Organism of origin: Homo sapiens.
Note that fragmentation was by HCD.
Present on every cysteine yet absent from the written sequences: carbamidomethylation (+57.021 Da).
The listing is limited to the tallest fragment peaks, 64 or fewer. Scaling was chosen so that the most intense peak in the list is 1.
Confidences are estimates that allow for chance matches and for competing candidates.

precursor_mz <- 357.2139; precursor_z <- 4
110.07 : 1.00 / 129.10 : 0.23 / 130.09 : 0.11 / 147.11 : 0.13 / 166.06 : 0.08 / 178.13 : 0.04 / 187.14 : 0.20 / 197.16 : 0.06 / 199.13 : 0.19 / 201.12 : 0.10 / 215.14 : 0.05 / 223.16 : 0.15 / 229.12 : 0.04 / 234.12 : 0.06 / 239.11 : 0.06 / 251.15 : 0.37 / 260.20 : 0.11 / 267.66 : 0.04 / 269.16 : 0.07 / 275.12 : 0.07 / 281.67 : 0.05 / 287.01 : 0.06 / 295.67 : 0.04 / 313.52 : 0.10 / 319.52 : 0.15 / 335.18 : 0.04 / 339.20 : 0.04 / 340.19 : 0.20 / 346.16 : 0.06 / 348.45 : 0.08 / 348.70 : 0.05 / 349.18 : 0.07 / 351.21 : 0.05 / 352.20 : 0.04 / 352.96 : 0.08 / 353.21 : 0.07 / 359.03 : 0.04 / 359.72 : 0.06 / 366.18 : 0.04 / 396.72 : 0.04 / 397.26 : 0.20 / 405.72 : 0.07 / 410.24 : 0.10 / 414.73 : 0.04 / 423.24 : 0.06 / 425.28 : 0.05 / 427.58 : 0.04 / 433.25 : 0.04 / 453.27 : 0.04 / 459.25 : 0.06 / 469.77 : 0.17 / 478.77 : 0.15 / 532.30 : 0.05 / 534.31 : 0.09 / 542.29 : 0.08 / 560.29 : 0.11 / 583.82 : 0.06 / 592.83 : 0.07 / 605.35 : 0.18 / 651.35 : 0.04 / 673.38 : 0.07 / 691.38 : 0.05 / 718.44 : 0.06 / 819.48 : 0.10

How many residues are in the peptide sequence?
12 amino acid residues.

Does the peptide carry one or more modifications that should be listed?
Nope.

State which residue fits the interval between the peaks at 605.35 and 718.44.
Gap: 113.09 | Match: leucine or isoleucine (L/I) | Residue mass: 113.08

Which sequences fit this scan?
  KLDIHTLAHHLK [99%]

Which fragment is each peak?
110.07: imm H; 129.10: y1-H2O; 130.09: y1-NH3; 147.11: y1; 187.14: TL-CO internal; 199.13: y3²⁺; 201.12: LD-CO internal; 215.14: TL internal; 223.16: IH-CO internal; 229.12: LD internal; 239.11: HT internal; 251.15: IH internal; 260.20: y2; 267.66: y4²⁺; 275.12: HH internal; 295.67: b5-NH3²⁺; 319.52: y8³⁺; 339.20: b3-H2O; 340.19: b3-NH3; 351.21: y6-NH3²⁺; 352.20: IHT internal; 352.96: prec-NH3⁴⁺; 353.21: prec-NH3⁴⁺ 13C; 359.72: y6²⁺; 366.18: DIH internal; 397.26: y3; 410.24: y7²⁺; 423.24: HTLA internal; 433.25: y11³⁺; 453.27: b4-NH3; 459.25: LAHH internal; 469.77: y8-H2O²⁺; 478.77: y8²⁺; 534.31: y4; 583.82: b10²⁺; 592.83: y10²⁺; 605.35: y5; 691.38: b6-NH3; 718.44: y6; 819.48: y7

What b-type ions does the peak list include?
b10.

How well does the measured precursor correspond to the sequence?
The m/z should be 357.2136 in theory, so the error is +0.9 ppm.